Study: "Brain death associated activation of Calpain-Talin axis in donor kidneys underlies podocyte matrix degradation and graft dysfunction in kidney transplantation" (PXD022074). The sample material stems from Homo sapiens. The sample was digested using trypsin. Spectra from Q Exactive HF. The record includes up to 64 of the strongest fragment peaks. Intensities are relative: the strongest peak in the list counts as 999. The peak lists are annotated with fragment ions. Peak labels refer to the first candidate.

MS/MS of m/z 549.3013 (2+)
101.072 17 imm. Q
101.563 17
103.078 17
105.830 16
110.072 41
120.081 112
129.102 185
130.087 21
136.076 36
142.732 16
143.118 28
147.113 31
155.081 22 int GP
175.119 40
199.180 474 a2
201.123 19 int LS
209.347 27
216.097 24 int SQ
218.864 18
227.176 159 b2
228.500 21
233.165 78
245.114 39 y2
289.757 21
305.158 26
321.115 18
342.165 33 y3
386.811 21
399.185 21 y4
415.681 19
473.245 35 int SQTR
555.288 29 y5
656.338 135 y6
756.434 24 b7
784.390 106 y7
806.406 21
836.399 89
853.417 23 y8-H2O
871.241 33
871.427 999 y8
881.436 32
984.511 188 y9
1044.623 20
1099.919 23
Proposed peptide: ILSQTRGPPE (prob. 99%)
Elemental formula: C47H80N14O16
Calculated mass: 1096.5877 Da
Protein: Xylulose kinase (XYLB, O75191)
Location: 527-536
Precursor neutral mass: 1096.588 Da
Stretches of unproven order: P9-E10